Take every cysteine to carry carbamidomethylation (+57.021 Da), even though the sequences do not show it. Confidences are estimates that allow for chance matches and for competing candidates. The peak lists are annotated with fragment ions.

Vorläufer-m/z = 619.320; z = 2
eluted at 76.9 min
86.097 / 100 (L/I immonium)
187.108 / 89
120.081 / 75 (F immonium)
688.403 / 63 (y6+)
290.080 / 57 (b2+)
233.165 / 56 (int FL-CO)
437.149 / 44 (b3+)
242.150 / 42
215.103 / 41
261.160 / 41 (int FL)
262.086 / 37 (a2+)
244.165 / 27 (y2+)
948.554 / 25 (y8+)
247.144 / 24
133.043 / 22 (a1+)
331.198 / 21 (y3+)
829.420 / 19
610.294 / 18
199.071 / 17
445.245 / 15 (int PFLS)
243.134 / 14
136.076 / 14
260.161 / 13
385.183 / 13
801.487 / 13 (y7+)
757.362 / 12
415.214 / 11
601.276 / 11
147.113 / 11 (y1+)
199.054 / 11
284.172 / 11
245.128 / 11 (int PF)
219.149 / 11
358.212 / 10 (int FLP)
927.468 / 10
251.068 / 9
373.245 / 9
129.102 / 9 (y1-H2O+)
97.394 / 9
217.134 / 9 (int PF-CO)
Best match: CEFLPFLSPK (confidence 0.99)
Modified residues: only the fixed ones | Elemental formula: C59H88N12O15S | Calculated monoisotopic mass: 1236.6213 Da | Cleavages seen: 6 of 9 | Protein match: Dihydropyrimidine dehydrogenase [NADP(+)] (PLOB_00007355, A0ABN8QN57) | Precursor neutral mass: 1236.625 Da | Order taken from the database: C1-E2, P5-L7

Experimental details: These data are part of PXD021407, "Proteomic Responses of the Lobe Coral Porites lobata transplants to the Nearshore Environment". The sample under study is from Porites lobata. Recorded for this sample: material: coral fragment; extract: host S9 post-mitochondrial protein fraction, tryptic digest. Enzyme: trypsin. Instrument: Q Exactive, HCD.